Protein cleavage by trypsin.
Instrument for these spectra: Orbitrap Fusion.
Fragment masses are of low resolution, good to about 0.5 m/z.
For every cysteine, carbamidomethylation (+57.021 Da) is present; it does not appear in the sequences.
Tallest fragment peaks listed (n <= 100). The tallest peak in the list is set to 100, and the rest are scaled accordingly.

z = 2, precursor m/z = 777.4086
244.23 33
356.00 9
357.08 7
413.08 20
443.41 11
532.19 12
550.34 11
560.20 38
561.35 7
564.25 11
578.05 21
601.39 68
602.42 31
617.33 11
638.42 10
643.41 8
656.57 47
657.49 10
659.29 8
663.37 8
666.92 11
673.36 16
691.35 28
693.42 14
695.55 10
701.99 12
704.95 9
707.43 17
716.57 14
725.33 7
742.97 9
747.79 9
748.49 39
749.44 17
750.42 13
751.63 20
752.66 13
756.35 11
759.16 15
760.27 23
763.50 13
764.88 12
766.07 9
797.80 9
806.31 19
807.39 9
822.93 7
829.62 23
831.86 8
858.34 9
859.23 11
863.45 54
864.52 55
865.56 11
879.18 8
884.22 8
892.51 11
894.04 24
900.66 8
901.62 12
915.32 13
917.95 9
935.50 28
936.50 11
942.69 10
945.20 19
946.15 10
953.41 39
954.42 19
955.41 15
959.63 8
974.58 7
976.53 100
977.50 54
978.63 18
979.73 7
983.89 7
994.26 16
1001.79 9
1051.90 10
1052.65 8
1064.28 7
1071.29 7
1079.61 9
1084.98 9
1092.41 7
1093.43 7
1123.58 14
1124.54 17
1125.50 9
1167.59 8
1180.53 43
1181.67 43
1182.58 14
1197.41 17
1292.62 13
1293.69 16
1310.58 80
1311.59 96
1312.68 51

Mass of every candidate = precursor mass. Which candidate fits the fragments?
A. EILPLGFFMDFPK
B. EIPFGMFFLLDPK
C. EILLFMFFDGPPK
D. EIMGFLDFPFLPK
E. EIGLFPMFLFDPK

Option D. The number of matched b and y ions is 6 for A, 5 for B, 8 for C, 16 for D and 10 for E.

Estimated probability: 99%
Assigned peaks:
- 244.23: y2
- 356.00: b3-H2O
- 413.08: b4-H2O
- 550.34: a5
- 560.20: b5-H2O
- 561.35: b5-H2O iso1
- 578.05: b5
- 601.39: y5
- 602.42: y5 iso1
- 656.57: y11(2+)
- 673.36: b6-H2O
- 691.35: b6
- 748.49: y6
- 749.44: y6 iso1
- 806.31: b7
- 807.39: b7 iso1
- 863.45: y7
- 935.50: b8-H2O
- 936.50: b8-H2O iso1
- 953.41: b8
- 954.42: b8 iso1
- 976.53: y8
- 977.50: y8 iso1
- 1123.58: y9
- 1180.53: y10
- 1197.41: b10
- 1292.62: b11-H2O
- 1310.58: b11
- 1311.59: y11
- 1312.68: y11 iso1